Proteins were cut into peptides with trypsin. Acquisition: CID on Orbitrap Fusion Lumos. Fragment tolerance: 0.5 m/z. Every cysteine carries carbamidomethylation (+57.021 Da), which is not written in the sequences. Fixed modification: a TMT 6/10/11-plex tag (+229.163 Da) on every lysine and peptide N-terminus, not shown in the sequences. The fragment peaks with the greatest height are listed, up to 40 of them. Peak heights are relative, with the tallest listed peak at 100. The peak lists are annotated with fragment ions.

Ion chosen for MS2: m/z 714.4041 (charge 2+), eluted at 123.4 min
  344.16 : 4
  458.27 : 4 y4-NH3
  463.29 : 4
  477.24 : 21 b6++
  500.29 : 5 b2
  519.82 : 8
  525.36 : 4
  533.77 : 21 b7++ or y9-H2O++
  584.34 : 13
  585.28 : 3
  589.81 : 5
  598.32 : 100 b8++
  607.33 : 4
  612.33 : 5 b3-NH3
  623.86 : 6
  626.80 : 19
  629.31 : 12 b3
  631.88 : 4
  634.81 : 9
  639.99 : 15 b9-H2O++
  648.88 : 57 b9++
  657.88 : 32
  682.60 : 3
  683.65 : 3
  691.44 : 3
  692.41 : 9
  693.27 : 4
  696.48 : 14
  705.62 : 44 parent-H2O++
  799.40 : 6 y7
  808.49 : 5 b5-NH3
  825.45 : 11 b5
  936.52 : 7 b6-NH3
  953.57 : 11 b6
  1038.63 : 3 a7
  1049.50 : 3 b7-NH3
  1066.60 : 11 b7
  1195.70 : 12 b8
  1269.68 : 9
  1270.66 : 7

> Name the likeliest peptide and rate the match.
{"NREPVQLETL": 0.99}

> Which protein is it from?
Small nuclear ribonucleoprotein Sm D1 (Snrpd1, A6KNE7), residues 49 to 58.